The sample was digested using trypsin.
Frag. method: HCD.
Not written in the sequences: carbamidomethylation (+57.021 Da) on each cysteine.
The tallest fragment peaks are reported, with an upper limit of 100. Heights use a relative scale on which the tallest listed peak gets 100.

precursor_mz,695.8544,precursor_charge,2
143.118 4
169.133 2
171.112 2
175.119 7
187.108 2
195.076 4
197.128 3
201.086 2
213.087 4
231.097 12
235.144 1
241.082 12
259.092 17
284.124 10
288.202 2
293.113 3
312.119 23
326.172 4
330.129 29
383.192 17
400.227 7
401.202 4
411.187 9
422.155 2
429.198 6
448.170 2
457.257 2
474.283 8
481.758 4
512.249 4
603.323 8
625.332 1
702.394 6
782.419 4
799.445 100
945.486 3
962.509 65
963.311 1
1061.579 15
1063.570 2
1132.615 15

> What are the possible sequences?
EEAVYPVEWLR [0.99]

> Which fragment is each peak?
143.118	internal AV-CO
169.133	internal PV-CO
171.112	internal AV
175.119	y1
197.128	internal PV
201.086	internal EA
231.097	a2
241.082	b2-H2O
259.092	b2
288.202	y2
312.119	b3-H2O
326.172	internal PVE
330.129	b3
400.227	y6++
401.202	a4
411.187	b4-H2O
429.198	b4
457.257	y3-NH3
474.283	y3
481.758	y7++
512.249	internal PVEW
603.323	y4
625.332	internal PVEWL
702.394	y5
782.419	y6-NH3
799.445	y6
945.486	y7-NH3
962.509	y7
1061.579	y8
1132.615	y9

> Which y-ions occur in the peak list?
y1, y2, y3, y4, y5, y6, y7, y8 and y9.

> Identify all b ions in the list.
b2, b3 and b4.

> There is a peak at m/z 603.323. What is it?
m/z 603.323 is due to y4, that is, the last 4 residues (EWLR), charge 1+.